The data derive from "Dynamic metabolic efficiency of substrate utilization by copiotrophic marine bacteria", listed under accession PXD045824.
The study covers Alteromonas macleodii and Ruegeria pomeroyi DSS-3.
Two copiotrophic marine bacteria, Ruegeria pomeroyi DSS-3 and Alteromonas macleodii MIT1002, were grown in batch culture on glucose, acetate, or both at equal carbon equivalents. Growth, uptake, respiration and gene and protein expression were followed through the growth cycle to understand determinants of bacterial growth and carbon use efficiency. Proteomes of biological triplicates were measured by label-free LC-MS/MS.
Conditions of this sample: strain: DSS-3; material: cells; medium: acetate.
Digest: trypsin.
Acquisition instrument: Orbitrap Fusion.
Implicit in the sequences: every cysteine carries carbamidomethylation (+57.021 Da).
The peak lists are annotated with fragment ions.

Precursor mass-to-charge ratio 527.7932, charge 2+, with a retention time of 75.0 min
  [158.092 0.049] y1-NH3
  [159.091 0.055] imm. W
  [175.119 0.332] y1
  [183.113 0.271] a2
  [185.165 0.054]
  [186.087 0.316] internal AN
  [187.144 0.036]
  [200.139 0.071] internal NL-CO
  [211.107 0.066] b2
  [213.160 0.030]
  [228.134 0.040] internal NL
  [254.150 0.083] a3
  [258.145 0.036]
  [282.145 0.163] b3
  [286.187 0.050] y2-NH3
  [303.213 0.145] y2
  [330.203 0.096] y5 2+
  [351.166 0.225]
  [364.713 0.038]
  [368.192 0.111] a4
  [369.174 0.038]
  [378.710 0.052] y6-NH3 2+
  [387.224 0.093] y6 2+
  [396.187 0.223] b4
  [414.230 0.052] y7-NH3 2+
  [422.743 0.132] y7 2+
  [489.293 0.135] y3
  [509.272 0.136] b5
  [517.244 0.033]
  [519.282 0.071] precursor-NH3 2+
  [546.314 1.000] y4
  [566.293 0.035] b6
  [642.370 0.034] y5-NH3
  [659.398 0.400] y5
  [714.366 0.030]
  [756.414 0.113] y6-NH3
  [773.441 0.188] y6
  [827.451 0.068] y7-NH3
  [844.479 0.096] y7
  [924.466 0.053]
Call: (-17.03)-QVANLGWKR, 99%
PTMs: cyclisation to pyroglutamate on the N-terminus
Elemental formula: C48H75N15O12
Calculated mass: 1053.5720 Da
Mass error: -0.1 ppm
Explained intensity: 89%
Source protein: Large ribosomal subunit protein uL4 (rplD, Q5LLU7)
Position in protein: 140-148
Observed mass: 1053.572 Da
Order not shown by the fragments: Q1-V2